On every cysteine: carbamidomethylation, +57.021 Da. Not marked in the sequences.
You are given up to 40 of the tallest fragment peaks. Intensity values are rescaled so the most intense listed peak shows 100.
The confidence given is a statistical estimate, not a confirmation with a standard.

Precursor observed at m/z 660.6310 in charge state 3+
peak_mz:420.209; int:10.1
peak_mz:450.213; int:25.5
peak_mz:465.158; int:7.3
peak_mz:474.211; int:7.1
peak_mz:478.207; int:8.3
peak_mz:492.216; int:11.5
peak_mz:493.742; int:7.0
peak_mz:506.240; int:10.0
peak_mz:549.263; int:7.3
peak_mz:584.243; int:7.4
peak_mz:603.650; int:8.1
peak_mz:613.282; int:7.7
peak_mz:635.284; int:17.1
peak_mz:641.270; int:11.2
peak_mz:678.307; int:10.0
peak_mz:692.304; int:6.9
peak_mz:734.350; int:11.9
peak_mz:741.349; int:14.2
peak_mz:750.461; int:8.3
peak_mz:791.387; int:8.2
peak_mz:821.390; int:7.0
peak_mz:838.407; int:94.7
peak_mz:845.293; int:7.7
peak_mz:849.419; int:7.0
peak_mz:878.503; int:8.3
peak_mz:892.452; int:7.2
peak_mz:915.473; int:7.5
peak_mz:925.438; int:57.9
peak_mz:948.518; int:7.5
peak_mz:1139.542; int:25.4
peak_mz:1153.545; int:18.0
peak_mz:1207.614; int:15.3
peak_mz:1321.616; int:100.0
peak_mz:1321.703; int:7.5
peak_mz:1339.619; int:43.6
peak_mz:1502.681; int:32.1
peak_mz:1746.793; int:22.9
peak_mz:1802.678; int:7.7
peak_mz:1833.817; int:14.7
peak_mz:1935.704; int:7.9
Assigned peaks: 450.213 [a4], 465.158 [int YDAD], 478.207 [b4], 492.216 [int PAGHE], 613.282 [y5], 641.270 [b5], 741.349 [y7], 821.390 [y8-17], 838.407 [y8], 925.438 [y9], 1153.545 [y11], 1321.616 [y13-18], 1339.619 [y13], 1502.681 [y14]
Rank 1: FSGWYDADLSPAGHEEAK
Match confidence: 0.90
Chemical formula: C89H122N22O30
Monoisotopic mass: 1978.8697 Da
Bond coverage: 7 of 17
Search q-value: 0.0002
Protein's organism: Homo sapiens
Stretches of unproven order: F1-W4, D6-A7, D8-L9, A12-G13, H14-K18

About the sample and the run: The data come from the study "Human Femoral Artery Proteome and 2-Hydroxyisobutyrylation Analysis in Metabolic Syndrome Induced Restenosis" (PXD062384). Sampled organism(s): Homo sapiens. The peptides result from digestion with trypsin. Run on timsTOF Pro. Fragment peaks have been charge-reduced to 1+ wherever their charge could be determined.